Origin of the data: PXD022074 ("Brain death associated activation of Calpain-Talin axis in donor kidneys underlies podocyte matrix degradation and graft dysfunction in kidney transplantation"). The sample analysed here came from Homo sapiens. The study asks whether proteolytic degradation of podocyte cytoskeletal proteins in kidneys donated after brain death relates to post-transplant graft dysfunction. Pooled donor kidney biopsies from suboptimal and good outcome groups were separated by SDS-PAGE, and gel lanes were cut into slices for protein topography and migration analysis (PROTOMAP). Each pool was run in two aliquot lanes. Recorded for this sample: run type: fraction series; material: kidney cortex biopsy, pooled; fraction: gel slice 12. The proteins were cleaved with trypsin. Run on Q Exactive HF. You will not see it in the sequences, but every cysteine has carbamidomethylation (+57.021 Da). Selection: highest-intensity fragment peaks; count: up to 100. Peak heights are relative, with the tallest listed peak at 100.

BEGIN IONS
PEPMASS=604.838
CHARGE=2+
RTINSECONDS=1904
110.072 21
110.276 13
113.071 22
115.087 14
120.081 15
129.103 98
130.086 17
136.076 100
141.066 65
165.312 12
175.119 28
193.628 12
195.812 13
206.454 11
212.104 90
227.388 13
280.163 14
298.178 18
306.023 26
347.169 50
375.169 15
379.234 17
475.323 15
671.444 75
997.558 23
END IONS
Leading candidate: (+26.02)-GGAYYPVTVKK (prob. 85%)
Monoisotopic mass: 1207.6601 Da; Intensity explained: 74%; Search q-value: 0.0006; Precursor neutral mass: 1207.661 Da; Residues the ladder does not order: G1-G2, P6-V7, T8-K11
Ion assignments: 113.071: a2; 129.103: y1-18; 130.086: y1-17; 136.076: imm. Y; 141.066: b2; 212.104: b3; 298.178: internal PVT; 347.169: a4; 375.169: b4; 475.323: y4; 671.444: y6; 997.558: y8